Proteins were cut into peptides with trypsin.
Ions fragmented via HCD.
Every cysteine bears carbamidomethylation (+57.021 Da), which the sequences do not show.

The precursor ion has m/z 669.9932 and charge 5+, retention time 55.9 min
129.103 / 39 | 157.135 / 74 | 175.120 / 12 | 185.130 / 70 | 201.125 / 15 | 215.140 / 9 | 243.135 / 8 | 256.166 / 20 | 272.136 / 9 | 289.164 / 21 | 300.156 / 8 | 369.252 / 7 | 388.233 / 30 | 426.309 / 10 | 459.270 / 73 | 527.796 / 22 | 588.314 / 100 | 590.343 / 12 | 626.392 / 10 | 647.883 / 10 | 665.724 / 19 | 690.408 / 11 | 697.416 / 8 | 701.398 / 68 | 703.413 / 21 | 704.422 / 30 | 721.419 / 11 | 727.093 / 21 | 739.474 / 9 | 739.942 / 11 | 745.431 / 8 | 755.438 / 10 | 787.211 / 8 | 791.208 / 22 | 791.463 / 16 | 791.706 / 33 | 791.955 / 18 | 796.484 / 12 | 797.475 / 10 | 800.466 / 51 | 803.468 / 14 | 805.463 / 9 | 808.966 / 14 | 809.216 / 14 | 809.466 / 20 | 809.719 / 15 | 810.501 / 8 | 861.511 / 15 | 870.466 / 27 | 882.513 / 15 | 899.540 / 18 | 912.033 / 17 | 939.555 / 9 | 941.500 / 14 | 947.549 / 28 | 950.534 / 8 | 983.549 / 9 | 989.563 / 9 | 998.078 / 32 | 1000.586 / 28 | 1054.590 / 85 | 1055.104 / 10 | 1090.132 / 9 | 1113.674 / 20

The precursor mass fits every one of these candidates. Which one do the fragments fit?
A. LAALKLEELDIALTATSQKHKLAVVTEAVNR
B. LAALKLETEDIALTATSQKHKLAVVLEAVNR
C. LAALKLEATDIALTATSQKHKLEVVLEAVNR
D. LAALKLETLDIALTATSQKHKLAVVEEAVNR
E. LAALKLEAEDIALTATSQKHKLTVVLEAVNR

Answer E: LAALKLEAEDIALTATSQKHKLTVVLEAVNR. Matching b and y ions: 12 for A, 15 for B, 16 for C, 11 for D and 27 for E.

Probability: 99%
Peak assignments:
157.135	a_2
175.120	y_1
185.130	b_2
201.125	TV internal
215.140	LT internal
243.135	LE internal
256.166	b_3
272.136	y_2-NH3
289.164	y_2
300.156	DIA internal
369.252	b_4
388.233	y_3
426.309	ALKL internal
459.270	y_4
527.796	b_10(2+)
588.314	y_5
665.724	y_18(3+)
701.398	y_6
703.413	y_19(3+)
727.093	y_20(3+)
739.474	b_7
800.466	y_7
861.511	y_15(2+)
882.513	b_25(3+)
899.540	y_8
912.033	y_16(2+)
939.555	b_9
947.549	y_17(2+)
950.534	y_26(3+)
983.549	y_9-NH3
989.563	y_18-NH3(2+)
998.078	y_18(2+)
1000.586	y_9
1054.590	b_10
1090.132	y_20(2+)
1113.674	y_10